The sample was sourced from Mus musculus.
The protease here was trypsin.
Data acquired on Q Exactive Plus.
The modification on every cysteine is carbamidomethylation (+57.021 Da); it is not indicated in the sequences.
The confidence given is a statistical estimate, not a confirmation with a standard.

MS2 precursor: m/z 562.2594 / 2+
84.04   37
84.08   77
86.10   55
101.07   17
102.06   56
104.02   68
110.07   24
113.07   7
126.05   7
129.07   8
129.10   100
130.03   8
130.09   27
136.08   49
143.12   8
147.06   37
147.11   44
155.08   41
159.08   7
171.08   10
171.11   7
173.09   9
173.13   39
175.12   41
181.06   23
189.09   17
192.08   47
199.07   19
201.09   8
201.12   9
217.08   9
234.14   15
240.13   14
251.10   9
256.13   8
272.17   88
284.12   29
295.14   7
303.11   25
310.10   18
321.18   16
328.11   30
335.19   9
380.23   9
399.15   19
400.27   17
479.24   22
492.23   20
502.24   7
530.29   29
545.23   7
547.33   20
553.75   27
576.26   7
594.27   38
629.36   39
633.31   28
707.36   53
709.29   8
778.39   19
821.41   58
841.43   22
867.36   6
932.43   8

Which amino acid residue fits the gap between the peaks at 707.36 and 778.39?
The spacing comes out at 71.03. That corresponds to alanine (A), residue mass 71.04.

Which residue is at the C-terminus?
Lysine, i.e. K.

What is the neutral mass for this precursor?
The calculation (m/z − 1.00728) × 2 returns 1122.504 Da.

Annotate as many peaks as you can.
| m/z | ion |
|---|---|
| 147.11 | y1 +K |
| 234.14 | y2 +S |
| 321.18 | y3 +S |
| 479.24 | y5 +SA |
| 594.27 | y6 +D |
| 707.36 | y7 +L |
| 778.39 | y8 +A |
| 217.08 | b2 +ES |
| 129.10 | y1-H2O |
| 130.09 | y1-NH3 |
| 576.26 | y6-H2O |
| 199.07 | b2-H2O |
| 328.11 | b3-H2O |
| 399.15 | b4-H2O |
| 102.06 | a1 |
| 189.09 | a2 |
| 553.75 | precursor-NH3(2+) |
| 84.04 | E-H2O immonium |
| 84.08 | K-NH3 immonium |
| 86.10 | L/I immonium |

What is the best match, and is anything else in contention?
1. ESEALDSASSK (prob. 99%)

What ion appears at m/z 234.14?
Peak at m/z 234.14, assigned y2: the last 2 residues (SK), charge 1+.

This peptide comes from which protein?
Ataxin-1-like (Atxn1l, P0C7T6), residues 281 to 291.

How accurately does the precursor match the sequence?
The expected m/z is 562.2593, making the error +0.2 ppm.

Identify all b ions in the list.
b2.